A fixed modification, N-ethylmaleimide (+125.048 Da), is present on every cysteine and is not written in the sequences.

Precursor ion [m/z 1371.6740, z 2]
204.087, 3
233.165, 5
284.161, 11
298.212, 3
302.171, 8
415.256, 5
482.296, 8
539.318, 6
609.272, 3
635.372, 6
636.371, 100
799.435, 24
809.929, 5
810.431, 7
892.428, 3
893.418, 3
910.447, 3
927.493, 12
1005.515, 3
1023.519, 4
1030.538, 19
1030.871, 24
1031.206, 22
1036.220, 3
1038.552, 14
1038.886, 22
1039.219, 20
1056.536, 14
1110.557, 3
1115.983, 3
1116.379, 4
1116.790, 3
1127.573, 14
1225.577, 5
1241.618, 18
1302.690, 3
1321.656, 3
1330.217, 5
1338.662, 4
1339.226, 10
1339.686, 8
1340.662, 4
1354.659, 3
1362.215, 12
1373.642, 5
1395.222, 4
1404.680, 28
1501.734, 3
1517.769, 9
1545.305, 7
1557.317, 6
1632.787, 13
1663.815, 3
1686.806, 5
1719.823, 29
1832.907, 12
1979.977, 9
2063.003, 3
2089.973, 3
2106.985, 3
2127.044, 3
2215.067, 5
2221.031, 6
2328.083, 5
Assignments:
* 298.212 = y2
* 482.296 = y4
* 539.318 = y5
* 636.371 = y6
* 799.435 = y7
* 927.493 = y8
* 1056.536 = y9
* 1127.573 = y10
* 1241.618 = y11
* 1404.680 = y12
* 1517.769 = y13
* 1632.787 = y14
* 1719.823 = y15
* 1832.907 = y16
* 1979.977 = y17
* 2328.083 = y20
* 302.171 = b3
* 415.256 = b4
* 1023.519 = b9
* 1110.557 = b10
* 1225.577 = b11
* 1338.662 = b12
* 1501.734 = b13
* 1686.806 = b15
* 2106.985 = b18
* 2063.003 = y18-CH4SO
* 284.161 = b3-H2O
* 892.428 = b8-H2O
* 1005.515 = b9-H2O
Possible sequences:
1) STLINSM[+15.9949]FLSDIYNAEQYPGPSLR[+10.0083] (confident, 99%)
PTMs: oxidation on M7 and a heavy SILAC label on R24; Formula: C115[13C]6H186N26[15N]4O40S; Mass error: +3.2 ppm; Backbone bonds with an ion: 17 of 23; From protein: Protein peanut (pnut, P40797); Location: 156-179; Protein's organism: Drosophila melanogaster

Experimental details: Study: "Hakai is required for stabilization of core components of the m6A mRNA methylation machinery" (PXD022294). The sample originates from Drosophila melanogaster. The sample: strain: S2R+; material: cells; silac mix: Hakai knockdown (heavy) vs lacZ control knockdown (light), forward. The digestion used trypsin. Acquisition: HCD on Q Exactive Plus.